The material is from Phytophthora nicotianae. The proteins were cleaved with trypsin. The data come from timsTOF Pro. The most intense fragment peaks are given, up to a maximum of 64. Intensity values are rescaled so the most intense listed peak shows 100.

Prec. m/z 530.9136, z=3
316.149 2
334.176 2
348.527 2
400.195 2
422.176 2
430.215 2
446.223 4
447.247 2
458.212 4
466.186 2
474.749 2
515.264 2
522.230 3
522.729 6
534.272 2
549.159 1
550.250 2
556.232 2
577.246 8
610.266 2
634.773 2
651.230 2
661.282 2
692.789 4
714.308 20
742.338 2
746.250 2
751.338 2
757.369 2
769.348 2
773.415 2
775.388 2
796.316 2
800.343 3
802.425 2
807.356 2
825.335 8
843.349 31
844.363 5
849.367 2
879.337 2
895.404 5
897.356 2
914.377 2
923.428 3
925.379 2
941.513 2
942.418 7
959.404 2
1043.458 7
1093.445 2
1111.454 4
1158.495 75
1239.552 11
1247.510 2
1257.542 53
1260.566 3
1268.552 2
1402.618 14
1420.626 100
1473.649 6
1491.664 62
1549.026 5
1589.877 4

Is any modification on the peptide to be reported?
No modification to report.

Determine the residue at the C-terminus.
K = lysine.

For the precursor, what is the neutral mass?
1589.719 Da; that is (m/z − 1.00728) times 3.

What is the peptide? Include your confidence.
1) VAYVDTVEHEDGEK [0.99]

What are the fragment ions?
577.246 y5; 714.308 y6; 843.349 y7; 422.176 y7++; 942.418 y8; 1043.458 y9; 522.230 y9++; 1158.495 y10; 1257.542 y11; 1420.626 y12; 1491.664 y13; 334.176 b3; 316.149 y3-NH3; 825.335 y7-H2O; 925.379 y8-NH3; 1239.552 y11-H2O; 1402.618 y12-H2O; 1473.649 y13-H2O

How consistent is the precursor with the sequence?
Calc. m/z 530.9143, error -1.2 ppm.

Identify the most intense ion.
For m/z 1420.626, the assignment is y12: the last 12 residues (YVDTVEHEDGEK), charge 1+.